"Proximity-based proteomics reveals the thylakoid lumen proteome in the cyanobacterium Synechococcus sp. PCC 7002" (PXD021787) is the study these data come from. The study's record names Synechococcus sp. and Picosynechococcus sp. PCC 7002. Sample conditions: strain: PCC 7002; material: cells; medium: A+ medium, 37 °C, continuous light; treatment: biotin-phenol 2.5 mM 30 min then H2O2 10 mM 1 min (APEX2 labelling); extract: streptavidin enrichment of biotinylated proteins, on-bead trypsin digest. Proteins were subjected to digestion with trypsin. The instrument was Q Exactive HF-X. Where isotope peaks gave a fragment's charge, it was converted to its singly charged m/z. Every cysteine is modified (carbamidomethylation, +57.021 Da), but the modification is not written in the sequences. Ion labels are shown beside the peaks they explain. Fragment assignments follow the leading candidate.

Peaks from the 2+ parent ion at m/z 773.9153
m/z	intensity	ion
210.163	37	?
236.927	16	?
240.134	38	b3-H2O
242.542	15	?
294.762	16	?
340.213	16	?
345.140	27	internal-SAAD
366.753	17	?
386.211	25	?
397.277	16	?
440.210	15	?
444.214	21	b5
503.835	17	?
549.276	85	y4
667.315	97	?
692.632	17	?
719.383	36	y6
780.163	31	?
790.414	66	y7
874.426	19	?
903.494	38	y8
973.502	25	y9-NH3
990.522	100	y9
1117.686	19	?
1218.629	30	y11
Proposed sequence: VSAADISLAAVPYRN - near certain
Chemical formula: C68H111N19O22
Monoisotopic mass: 1545.8151 Da
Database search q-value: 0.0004
Precursor neutral mass: 1545.816 Da
Order not shown by the fragments: V1-A4, A10-V11, P12-N15